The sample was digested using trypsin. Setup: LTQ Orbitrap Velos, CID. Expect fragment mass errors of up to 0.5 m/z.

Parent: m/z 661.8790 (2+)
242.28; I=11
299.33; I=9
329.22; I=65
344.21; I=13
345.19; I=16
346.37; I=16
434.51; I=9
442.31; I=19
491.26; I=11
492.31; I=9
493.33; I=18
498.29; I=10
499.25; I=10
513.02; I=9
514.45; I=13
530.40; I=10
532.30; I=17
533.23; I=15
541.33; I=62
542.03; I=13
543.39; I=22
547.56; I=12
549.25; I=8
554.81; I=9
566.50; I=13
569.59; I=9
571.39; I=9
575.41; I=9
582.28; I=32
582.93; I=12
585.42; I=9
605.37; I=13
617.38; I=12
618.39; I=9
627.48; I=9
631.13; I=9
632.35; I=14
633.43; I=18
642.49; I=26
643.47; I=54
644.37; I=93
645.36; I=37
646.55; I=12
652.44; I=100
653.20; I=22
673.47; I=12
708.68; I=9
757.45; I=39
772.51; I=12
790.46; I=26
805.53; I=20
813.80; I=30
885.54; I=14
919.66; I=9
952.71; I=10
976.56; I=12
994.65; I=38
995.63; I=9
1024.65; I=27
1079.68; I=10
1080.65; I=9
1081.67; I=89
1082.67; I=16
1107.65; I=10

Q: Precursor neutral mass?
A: 1321.743 Da. Working: subtract the proton mass 1.00728 from the m/z, then multiply by 2.

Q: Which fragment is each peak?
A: 242.28 [b2], 299.33 [b3], 329.22 [y3], 442.31 [y4], 513.02 [y10^2], 541.33 [y11^2], 543.39 [y5], 566.50 [b6], 605.37 [y12^2], 642.49 [y6], 652.44 [precursor-18^2], 757.45 [y7], 976.56 [b10-18], 994.65 [b10], 995.63 [b10 iso1], 1024.65 [y10], 1081.67 [y11], 1082.67 [y11 iso1]

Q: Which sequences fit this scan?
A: LQGPGLDVTLPGR (99%)

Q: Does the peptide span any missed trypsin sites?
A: No missed cleavages.

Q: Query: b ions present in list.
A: b2, b3, b6 and b10.